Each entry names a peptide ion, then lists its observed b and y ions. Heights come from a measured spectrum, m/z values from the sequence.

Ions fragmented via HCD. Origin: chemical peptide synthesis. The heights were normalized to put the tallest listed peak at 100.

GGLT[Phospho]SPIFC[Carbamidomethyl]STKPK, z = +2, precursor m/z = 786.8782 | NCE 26
<147.113, 7> y1
<228.134, 5> b3
<244.166, 39> y2
<372.261, 5> y3
<409.148, 4> b4
<496.180, 6> b5
<539.292, 8> y9(2+)
<560.340, 8> y5
<582.808, 15> y10(2+)
<673.315, 4> y11(2+)
<706.317, 4> b7
<720.371, 28> y6
<758.367, 7> y13(2+)
<867.439, 26> y7
<980.523, 10> y8
<1077.576, 100> y9
<1164.608, 23> y10
<1329.591, 9> b12

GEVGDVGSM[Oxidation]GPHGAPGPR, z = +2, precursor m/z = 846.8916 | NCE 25
<187.071, 12> b2
<286.140, 10> b3
<343.161, 4> b4
<426.246, 91> y4
<458.188, 19> b5
<497.283, 18> y5
<540.256, 6> y11(2+)
<554.305, 54> y6
<557.257, 19> b6
<568.767, 33> y12(2+)
<618.301, 100> y13(2+)
<675.815, 12> y14(2+)
<691.363, 6> y7
<701.310, 4> b8
<704.325, 74> y15(2+)
<753.860, 86> y16(2+)
<788.416, 18> y8
<845.438, 45> y9
<848.345, 11> b9
<905.367, 7> b10
<992.473, 17> y10
<1079.505, 16> y11
<1136.527, 74> y12
<1139.479, 36> b12
<1196.500, 11> b13
<1235.595, 15> y13
<1267.537, 57> b14
<1350.622, 10> y14
<1407.643, 14> y15

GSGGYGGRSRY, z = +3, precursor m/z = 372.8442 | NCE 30
<145.061, 12> b2
<182.081, 2> y1
<319.672, 1> y5(2+)
<348.183, 22> y6(2+)
<425.214, 2> y3
<429.714, 14> y7(2+)
<458.225, 30> y8(2+)
<486.736, 100> y9(2+)
<530.252, 3> y10(2+)